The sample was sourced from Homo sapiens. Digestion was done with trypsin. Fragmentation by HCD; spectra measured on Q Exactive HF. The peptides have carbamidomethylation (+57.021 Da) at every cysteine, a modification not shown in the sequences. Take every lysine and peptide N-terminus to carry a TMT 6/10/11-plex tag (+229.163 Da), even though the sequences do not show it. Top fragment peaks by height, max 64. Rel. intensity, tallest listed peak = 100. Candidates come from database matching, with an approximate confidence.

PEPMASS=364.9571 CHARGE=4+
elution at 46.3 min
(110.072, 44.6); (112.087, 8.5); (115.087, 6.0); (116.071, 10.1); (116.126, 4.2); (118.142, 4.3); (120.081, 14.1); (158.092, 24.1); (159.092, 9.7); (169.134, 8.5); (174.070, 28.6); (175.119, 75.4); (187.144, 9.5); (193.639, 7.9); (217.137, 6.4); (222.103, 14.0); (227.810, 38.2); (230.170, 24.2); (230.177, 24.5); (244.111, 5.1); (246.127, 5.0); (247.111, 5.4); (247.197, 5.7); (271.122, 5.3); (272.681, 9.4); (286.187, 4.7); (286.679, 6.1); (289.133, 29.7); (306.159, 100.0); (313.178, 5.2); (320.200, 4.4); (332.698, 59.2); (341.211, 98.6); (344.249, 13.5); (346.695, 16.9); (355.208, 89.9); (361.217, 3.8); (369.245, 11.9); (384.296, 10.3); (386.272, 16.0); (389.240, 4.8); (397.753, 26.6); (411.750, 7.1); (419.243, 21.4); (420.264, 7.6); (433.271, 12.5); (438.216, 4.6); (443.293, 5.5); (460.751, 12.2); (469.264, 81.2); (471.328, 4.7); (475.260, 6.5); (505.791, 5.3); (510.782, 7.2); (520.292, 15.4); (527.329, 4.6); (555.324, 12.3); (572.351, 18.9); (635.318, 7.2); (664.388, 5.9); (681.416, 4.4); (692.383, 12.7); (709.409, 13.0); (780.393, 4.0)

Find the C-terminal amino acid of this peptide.
The residue is arginine (R).

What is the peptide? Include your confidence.
* RWHIDTIMR (prob. 99%)

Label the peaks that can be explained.
immonium H 110.07
immonium R-NH3 112.09
y1-NH3 158.09
immonium W 159.09
y1 175.12
b1²⁺ 193.64
tag ion 230.17
b2²⁺ 286.68
y2-NH3 289.13
y2 306.16
b5³⁺ 313.18
b3-NH3²⁺ 346.70
b3²⁺ 355.21
b1 386.27
b4²⁺ 411.75
y3 419.24
b5-NH3²⁺ 460.75
b5²⁺ 469.26
b6-H2O²⁺ 510.78
y4 520.29
b2-NH3 555.32
b2 572.35
y5 635.32
a3 681.42
b3-NH3 692.38
b3 709.41

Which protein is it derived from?
AP-1 complex subunit gamma-1 (AP1G1, O43747), residues 416 to 424.

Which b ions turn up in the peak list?
b1, b2, b3, b4 and b5.

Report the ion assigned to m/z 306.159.
What appears at m/z 306.159 is y2, namely the last 2 residues (MR), charge 1+.

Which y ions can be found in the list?
y1, y2, y3, y4 and y5.